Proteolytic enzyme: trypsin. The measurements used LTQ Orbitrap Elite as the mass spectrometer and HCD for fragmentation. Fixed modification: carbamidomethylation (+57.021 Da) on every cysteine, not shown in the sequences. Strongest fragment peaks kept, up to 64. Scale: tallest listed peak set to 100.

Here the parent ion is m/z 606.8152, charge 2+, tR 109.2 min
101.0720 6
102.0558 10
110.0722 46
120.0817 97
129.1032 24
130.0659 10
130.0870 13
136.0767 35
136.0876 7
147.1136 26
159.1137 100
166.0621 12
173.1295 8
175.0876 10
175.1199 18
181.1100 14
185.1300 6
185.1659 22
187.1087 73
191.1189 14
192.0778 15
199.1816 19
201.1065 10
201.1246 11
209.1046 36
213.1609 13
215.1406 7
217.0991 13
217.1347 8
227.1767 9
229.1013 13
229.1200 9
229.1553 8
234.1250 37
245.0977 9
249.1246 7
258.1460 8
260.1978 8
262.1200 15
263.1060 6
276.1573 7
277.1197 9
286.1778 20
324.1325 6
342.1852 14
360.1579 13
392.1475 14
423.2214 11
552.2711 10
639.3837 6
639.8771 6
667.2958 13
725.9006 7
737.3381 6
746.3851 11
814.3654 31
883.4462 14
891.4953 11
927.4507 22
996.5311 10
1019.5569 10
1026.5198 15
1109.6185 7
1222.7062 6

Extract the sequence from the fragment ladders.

Given a precursor m/z of 606.8152 and a charge of 2+, the neutral mass equals 1211.616 Da.

y ladder as read from the C-terminus, with water plus a proton (19.018) as the base:
y1 147.1136: +128.0958 = K
y2 276.1573: +129.0437 = E
y3 423.2214: +147.0641 = F
y4 552.2711: +129.0497 = E
y5 667.2958: +115.0247 = D
y6 814.3654: +147.0696 = F
y7 927.4507: +113.0853 = L/I
y8 1026.5198: +99.0691 = V
Last y ion to MH+: 186.10 = possibly S + V

The b-ion series, read from the N-terminus, with a start of 1.007 (one proton):
b2 187.1087: +186.1014 = possibly S + V
b3 286.1778: +99.0691 = V

What the steps support is <186.1014>VLFDEFEK; they leave the rest open. I and L are not distinguished.

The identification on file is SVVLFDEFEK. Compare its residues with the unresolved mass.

Gap 186.1014 -> SV (186.100)
Peptide mass: 1211.607 Da (calculated).

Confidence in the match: confident, 99%
Fragment matches: 102.0558 is imm. E | 120.0817 is imm. F | 129.1032 is y1-H2O | 130.0870 is y1-NH3 | 147.1136 is y1 | 159.1137 is a2 | 185.1659 is int. VL-CO | 187.1087 is b2 | 213.1609 is int. VL | 249.1246 is int. EF-CO | 258.1460 is y2-H2O | 263.1060 is int. FD | 276.1573 is y2 | 277.1197 is int. EF | 286.1778 is b3 | 392.1475 is int. FDE | 423.2214 is y3 | 552.2711 is y4 | 667.2958 is y5 | 814.3654 is y6 | 927.4507 is y7 | 1026.5198 is y8